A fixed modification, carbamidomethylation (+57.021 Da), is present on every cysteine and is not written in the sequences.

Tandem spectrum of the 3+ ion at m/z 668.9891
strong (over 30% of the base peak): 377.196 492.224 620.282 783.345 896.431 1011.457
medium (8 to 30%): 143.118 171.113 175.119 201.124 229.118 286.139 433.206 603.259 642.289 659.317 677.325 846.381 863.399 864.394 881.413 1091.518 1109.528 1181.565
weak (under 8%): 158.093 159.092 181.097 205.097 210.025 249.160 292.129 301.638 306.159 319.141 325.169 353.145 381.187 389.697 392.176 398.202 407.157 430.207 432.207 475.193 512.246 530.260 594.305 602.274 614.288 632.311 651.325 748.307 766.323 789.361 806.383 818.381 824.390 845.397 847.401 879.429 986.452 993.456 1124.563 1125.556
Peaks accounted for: 175.119 y1 +R; 306.159 y2 +M; 377.196 y3 +A; 492.224 y4 +D; 620.282 y5 +Q; 783.345 y6 +Y; 392.176 y6++; 896.431 y7 +L; 1011.457 y8 +D; 1181.565 y10 +GL; 530.260 b5; 677.325 b6 +F; 824.390 b7 +F; 881.413 b8 +G; 1109.528 b10 +LD; 158.093 y1-NH3; 475.193 y4-NH3; 602.274 y5-H2O; 603.259 y5-NH3; 301.638 y5-H2O++; 766.323 y6-NH3; 398.202 b4-H2O; 512.246 b5-H2O; 659.317 b6-H2O; 806.383 b7-H2O; 863.399 b8-H2O; 864.394 b8-NH3; 432.207 b8-H2O++; 1091.518 b10-H2O; 143.118 GL-CO internal; 171.113 GL internal; 201.124 LD-CO internal; 205.097 FG internal; 229.118 LD internal; 286.139 GLD internal; 292.129 YQ internal; 319.141 GNF internal; 407.157 YQD internal; 433.206 FGLD internal
Possible sequences:
1. ETKGNFFGLDLYQDAMR [99%]
Modifications: none; Chemical formula: C89H133N23O28S; Monoisotopic mass: 2003.9411 Da; Precursor error: +2.2 ppm; Bonds covered: 12 of 16; Order not shown by the fragments: E1-N5

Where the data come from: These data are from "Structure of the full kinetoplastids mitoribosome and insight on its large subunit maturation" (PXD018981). The study's record names Leishmania tarentolae and Trypanosoma cruzi cruzi. Digestion protease: trypsin. Instrument used: Q Exactive.